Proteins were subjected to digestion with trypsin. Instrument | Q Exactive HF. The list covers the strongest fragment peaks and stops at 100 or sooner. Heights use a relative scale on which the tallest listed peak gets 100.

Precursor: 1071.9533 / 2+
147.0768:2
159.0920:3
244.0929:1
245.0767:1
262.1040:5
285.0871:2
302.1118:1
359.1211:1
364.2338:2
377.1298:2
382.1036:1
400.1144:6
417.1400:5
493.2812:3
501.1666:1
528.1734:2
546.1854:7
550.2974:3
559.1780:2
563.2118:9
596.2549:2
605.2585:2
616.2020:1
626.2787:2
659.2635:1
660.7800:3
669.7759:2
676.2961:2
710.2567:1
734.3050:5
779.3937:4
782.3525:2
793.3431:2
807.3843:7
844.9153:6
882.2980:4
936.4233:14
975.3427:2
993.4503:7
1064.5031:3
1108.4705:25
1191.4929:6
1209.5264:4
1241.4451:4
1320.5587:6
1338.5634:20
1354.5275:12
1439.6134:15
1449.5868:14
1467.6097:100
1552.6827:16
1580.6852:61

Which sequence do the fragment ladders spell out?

The neutral mass calculated from the precursor m/z 1071.9533 and charge 2+ is 2141.892 Da.

y ladder (C-terminus first), start = water + proton (19.018):
y1 147.0768: +128.0590 = Q
y2 262.1040: +115.0272 = D
y3 377.1298: +115.0258 = D
y4 563.2118: +186.0820 = W
y5 676.2961: +113.0843 = L/I
From: last y ion; to: whole peptide (MH+); difference: 1466.60 = a gap that this step does not resolve

b-ion ladder, read starting at the N-terminus, from a single proton (1.007):
b? 364.2338: +363.2265 = a gap that this step does not resolve
b? 493.2812: +129.0474 = E
b? 550.2974: +57.0162 = G
b? 807.3843: +257.0869 = a gap that could be C(+57.02) + P, or E + Q
b? 936.4233: +129.0390 = E
b? 993.4503: +57.0270 = G
b? 1108.4705: +115.0202 = D
b? 1209.5264: +101.0559 = T
b? 1338.5634: +129.0370 = E
b? 1467.6097: +129.0463 = E
b? 1580.6852: +113.0755 = L/I

Sequence with mass gaps: {363.2265}EG{257.0869}EGDTEELWDDQ. L is written for L/I.

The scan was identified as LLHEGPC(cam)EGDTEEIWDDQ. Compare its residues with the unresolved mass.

363.2265 = LLH (calculated 363.227)
257.0869 = PC(cam) (calculated 257.083)
The whole peptide comes to 2141.885 Da, against 2141.892 measured.

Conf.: 99%
What each peak is: y1 +Q (147.0768), y2 +D (262.1040), y3 +D (377.1298), y4 +W (563.2118), y5 +I (676.2961), b3 +LLH (364.2338), b4 +E (493.2812), b5 +G (550.2974), b7 +PC(cam) (807.3843), b8 +E (936.4233), b9 +G (993.4503), b10 +D (1108.4705), b11 +T (1209.5264), b11(2+) (605.2585), b12 +E (1338.5634), b12(2+) (669.7759), b13 +E (1467.6097), b13(2+) (734.3050), b14 +I (1580.6852), y2-18 (244.0929), y2-17 (245.0767), y3-18 (359.1211), y4-17 (546.1854), y5-17 (659.2635), b11-18 (1191.4929), b11-18(2+) (596.2549), b12-18 (1320.5587), b12-18(2+) (660.7800), b13-18 (1449.5868), a13 (1439.6134), int. WD (302.1118), int. WDD (417.1400), int. PC(cam)EGD (559.1780), immonium W (159.0920)